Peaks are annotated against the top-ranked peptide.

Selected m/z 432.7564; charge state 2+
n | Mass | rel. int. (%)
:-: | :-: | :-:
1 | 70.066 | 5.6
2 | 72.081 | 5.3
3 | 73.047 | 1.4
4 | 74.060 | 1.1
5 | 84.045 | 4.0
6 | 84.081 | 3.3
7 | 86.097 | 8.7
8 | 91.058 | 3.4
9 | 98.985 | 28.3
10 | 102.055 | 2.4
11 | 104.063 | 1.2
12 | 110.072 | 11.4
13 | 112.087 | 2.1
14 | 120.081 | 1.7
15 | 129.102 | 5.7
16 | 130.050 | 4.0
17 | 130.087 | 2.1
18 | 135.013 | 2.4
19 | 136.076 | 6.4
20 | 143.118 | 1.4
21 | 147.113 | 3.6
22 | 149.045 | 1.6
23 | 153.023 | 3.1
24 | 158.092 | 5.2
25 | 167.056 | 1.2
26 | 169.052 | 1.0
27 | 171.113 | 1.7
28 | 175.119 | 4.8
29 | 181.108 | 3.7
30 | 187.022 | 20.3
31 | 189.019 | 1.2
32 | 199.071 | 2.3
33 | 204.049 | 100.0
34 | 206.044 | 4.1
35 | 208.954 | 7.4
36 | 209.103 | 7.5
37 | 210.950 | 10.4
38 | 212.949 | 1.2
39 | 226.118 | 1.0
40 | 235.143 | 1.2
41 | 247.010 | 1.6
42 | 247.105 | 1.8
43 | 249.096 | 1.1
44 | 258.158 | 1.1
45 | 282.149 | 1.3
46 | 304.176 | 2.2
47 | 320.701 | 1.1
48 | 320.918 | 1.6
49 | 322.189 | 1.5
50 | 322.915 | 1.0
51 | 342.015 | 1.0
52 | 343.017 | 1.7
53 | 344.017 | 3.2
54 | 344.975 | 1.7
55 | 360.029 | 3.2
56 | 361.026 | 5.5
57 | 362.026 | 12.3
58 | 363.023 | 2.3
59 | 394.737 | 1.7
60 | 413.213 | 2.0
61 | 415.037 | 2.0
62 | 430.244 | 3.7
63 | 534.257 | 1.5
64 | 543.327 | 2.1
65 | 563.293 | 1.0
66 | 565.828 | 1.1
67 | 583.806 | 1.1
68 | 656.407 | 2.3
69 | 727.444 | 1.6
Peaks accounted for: immonium P 70.066, immonium T 74.060, immonium L/I 86.097, immonium H 110.072, immonium R-NH3 112.087, y1-NH3 158.092, y1 175.119, a2 181.108, b2 209.103, y2-H2O 258.158, b3-H2O 304.176, b3 322.189, y4-NH3 413.213, y4 430.244, y5 543.327, y6 656.407, y7 727.444
Possible identities:
1) HALIPGTR | 0.99
PTMs: none | Monoisotopic mass: 863.4977 Da | Intensity explained: 19% | Bonds covered: 5 of 7 | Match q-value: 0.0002 | From protein: Zinc finger BED domain-containing protein 6 (Zbed6, D2EAC2) | Residues: 257-264 | Protein's organism: Mus musculus | Measured neutral mass: 863.498 Da | Order not shown by the fragments: P5-T7

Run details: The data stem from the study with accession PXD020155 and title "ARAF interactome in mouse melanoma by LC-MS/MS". Sample: Mus musculus. Digestion: trypsin. Acquisition details: instrument Q Exactive HF-X, fragmentation HCD.